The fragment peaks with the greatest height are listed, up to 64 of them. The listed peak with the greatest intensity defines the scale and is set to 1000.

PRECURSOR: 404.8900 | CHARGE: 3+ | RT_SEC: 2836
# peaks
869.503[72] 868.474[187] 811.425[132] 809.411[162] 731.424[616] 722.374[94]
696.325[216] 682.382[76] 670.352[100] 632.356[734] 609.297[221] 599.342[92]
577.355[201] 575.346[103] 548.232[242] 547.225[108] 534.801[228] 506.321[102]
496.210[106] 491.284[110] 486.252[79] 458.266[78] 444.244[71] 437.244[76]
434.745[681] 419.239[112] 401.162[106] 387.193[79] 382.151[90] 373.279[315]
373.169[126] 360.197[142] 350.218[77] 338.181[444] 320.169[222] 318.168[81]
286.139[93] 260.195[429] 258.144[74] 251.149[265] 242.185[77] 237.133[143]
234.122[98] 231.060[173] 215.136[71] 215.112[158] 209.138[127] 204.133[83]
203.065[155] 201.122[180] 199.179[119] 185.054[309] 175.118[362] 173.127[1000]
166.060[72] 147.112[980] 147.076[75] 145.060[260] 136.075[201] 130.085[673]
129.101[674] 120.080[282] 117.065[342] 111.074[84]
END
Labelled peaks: 117.065: a2, 129.101: y1-H2O, 130.085: y1-NH3, 145.060: b2, 147.112: y1, 242.185: y2-H2O, 260.195: y2, 320.169: int. SLH-H2O, 338.181: int. SLH, 350.218: int. LHV, 373.169: int. GSDL, 373.279: y3, 434.745: y8^2+, 437.244: int. SLHV, 491.284: y9^2+, 534.801: y10^2+, 632.356: y6, 731.424: y7, 868.474: y8
Candidate: GSSLHVGSDLLK, 0.99
Modifications: none | Chemical formula: C52H89N15O18 | Share of listed intensity explained: 51% | Backbone bonds with an ion: 8 of 11

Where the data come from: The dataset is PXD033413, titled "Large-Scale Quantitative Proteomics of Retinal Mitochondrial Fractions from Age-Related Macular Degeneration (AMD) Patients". Species of origin: Homo sapiens. Recorded for this sample: material: retinal pigment epithelium, organelle-enriched fraction; clinical group: no AMD (Minnesota Grading System stage 1). The peptides result from digestion with trypsin. Analysis was carried out on Orbitrap Fusion Lumos.